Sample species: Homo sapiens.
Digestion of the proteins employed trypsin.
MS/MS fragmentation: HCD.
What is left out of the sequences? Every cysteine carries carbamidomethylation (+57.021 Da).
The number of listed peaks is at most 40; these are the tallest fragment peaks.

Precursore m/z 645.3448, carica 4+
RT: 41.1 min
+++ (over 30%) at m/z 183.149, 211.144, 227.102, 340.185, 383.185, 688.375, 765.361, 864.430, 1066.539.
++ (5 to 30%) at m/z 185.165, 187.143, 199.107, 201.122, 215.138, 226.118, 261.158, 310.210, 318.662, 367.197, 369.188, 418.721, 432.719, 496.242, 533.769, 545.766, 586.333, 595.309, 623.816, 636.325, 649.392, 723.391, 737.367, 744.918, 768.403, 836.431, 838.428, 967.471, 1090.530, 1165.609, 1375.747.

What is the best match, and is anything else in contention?
[Carbamyl]-GHRIEEVPELPLVVEDKVEGYK (99%)

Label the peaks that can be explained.
183.149 is internal-LP-CO, 199.107 is internal-PE-CO, 211.144 is internal-LP, 227.102 is internal-PE, 310.210 is internal-PLV, 318.662 is b5++, 340.185 is internal-PEL, 367.197 is y3, 383.185 is b6++, 432.719 is b7++, 496.242 is y4, 533.769 is y9++, 545.766 is b9++, 595.309 is y5, 636.325 is b5, 649.392 is internal-PELPLV, 688.375 is y12++, 737.367 is a6, 744.918 is y13++, 765.361 is b6, 836.431 is a7, 838.428 is y7, 864.430 is b7, 967.471 is y8, 1066.539 is y9, 1090.530 is b9, 1165.609 is y10, 1375.747 is y12

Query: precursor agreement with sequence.
Against the calculated m/z of 645.3432, the error is +2.4 ppm.